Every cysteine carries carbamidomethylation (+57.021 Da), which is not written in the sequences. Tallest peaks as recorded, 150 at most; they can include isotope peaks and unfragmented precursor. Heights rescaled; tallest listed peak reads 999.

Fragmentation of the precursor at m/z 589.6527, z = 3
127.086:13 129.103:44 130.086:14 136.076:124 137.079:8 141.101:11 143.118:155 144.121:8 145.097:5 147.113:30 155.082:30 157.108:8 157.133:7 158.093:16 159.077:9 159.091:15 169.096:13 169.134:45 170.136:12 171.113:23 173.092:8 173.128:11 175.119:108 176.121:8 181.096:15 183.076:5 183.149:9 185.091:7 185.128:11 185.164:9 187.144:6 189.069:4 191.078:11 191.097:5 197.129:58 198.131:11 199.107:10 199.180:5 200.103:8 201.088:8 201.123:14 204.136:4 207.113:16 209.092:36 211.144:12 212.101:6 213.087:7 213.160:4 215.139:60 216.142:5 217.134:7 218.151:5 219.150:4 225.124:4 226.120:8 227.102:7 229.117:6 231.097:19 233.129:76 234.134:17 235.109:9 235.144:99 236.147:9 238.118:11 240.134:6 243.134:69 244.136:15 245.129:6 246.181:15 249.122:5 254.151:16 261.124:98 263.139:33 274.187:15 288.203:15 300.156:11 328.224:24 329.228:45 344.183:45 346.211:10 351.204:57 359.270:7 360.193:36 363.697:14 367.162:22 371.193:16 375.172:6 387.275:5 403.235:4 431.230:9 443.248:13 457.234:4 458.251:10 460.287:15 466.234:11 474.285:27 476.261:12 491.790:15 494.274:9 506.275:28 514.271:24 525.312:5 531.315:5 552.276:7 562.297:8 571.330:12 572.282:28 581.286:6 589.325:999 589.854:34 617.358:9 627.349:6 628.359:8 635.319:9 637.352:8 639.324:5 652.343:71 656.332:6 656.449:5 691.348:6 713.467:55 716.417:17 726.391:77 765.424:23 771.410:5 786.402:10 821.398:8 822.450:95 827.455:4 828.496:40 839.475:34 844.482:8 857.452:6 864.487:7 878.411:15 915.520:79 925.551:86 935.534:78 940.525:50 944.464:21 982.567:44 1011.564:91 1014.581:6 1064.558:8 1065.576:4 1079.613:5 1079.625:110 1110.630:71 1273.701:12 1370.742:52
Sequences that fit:
1. EPGIPYVATIHETALR (confidence 99%)
Chemical formula: C80H127N21O24
Calculated monoisotopic mass: 1765.9363 Da
Mass error: -0.0 ppm
Bond coverage: 11 of 15
From protein: Helix-turn-helix domain protein (SRIMR7_20200, A0ABY3Z312)
Residues: 163-178
Taxon: Streptomyces rimosus
Observed mass: 1765.936 Da
What each peak is:
- immonium Y, 136.076
- y1, 175.119
- y7-17, 822.450
- y9, 1011.564
- y6, 726.391
- y10, 1110.630
- y12, 1370.742
- y8, 940.525
- b2-18, 209.092
- int. PYV, 360.193
- y7, 839.475
- y9^2, 506.275
- y1-17, 158.093
- y2, 288.203
- y4, 460.287
- y6^2, 363.697
- y11, 1273.701
- y5-18, 571.330
- a2, 199.107
- int. GIPY, 431.230
- immonium Y iso1, 137.079
- y1-18, 157.108
- y11^2, 637.352
- y1 iso1, 176.121
- b2, 227.102
- int. PGIPYV, 627.349
- b6-18, 639.324

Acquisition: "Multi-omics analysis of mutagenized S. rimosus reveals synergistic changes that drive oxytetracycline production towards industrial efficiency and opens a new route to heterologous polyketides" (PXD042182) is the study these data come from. Sample source (organism): Streptomyces rimosus subsp. rimosus. Recorded for this sample: material: cells. Peptides were produced with trypsin as the protease. The experiment used Q Exactive HF as its mass spectrometer. Charge deconvolution was applied to those fragments whose charge was readable.